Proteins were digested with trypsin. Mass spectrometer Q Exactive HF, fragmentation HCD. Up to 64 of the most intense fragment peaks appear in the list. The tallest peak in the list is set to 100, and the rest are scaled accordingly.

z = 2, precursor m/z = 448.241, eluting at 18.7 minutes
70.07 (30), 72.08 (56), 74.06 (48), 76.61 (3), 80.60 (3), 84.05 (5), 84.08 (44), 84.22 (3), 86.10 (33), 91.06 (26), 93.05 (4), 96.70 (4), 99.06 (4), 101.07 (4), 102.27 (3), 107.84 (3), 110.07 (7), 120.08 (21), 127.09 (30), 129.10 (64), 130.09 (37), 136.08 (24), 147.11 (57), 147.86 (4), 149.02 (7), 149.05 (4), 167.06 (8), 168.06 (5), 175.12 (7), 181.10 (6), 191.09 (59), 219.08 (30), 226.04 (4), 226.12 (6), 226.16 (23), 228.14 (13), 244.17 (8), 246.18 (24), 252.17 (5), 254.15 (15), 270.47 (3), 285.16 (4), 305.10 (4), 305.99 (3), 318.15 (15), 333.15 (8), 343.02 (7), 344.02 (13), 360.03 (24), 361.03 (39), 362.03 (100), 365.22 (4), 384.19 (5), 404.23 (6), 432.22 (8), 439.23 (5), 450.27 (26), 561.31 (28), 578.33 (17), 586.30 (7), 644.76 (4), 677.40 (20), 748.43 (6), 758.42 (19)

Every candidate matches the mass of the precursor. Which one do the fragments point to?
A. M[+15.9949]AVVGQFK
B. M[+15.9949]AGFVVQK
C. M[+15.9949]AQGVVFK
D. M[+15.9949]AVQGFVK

D, peptide M[+15.9949]AVQGFVK. The b and y ions that match come to 6 for A, 4 for B, 4 for C and 8 for D.

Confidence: 0.99
Ion assignments:
y1-H2O 129.10
a2 191.09
y1 147.11
imm V 72.08
imm K-NH3 84.08
y1-NH3 130.09
b2 219.08
y5-NH3 561.31
y4 450.27
y2 246.18
imm F 120.08
y6 677.40
y5 578.33
b3-CH4SO 254.15
b3 318.15
int(VQGF) 432.22
int(QGF) 333.15
b6-CH4SO 586.30
y7 748.43
precursor-H2O^2 439.23
imm Q-NH3 84.05
int(VQG) 285.16
imm Q 101.07